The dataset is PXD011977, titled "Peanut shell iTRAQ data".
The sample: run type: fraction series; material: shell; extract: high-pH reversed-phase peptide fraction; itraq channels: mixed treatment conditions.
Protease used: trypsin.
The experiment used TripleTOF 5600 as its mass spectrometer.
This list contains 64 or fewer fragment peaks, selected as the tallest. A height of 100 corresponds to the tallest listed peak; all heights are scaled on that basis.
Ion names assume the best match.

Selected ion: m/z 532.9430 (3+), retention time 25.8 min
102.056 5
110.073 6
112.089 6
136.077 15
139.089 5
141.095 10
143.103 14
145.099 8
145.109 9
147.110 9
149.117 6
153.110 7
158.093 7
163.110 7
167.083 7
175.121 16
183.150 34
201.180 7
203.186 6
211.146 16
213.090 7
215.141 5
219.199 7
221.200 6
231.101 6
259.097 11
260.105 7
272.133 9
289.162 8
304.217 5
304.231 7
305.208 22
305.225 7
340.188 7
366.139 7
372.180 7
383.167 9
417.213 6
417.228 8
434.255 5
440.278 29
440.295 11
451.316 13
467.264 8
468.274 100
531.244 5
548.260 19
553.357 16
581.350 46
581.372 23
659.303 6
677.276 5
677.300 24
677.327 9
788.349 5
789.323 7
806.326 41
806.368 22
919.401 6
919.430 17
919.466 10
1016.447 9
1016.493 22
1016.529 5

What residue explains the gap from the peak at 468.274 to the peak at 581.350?
The gap is 113.076, which matches leucine or isoleucine (L/I), residue mass 113.084.

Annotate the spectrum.
y1 at 175.121, y2 at 289.162, y3 at 417.228, y4 at 548.260, y5 at 677.300, y6 at 806.326, y7 at 919.430, y8 at 1016.493, b1 at 468.274, b2 at 581.350, y1-NH3 at 158.093, y2-NH3 at 272.133, y4-NH3 at 531.244, y5-H2O at 659.303, y6-H2O at 788.349, y6-NH3 at 789.323, a1 at 440.278, a2 at 553.357, internal IP-CO at 183.150, internal IP at 211.146, internal EE-CO at 231.101, internal EE at 259.097, internal MQ at 260.105, internal PLE at 340.188, internal LEE at 372.180, immonium E at 102.056, immonium R-NH3 at 112.089, immonium Y at 136.077, cleaved tag at 305.208

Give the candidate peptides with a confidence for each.
[iTRAQ8plex]-YIPLEEMQNR
Reliability: 0.99
Next best: none

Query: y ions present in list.
y1, y2, y3, y4, y5, y6, y7 and y8.

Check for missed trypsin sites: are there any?
Zero missed sites.

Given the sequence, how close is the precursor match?
Expected m/z 532.9501; deviation -13.3 ppm.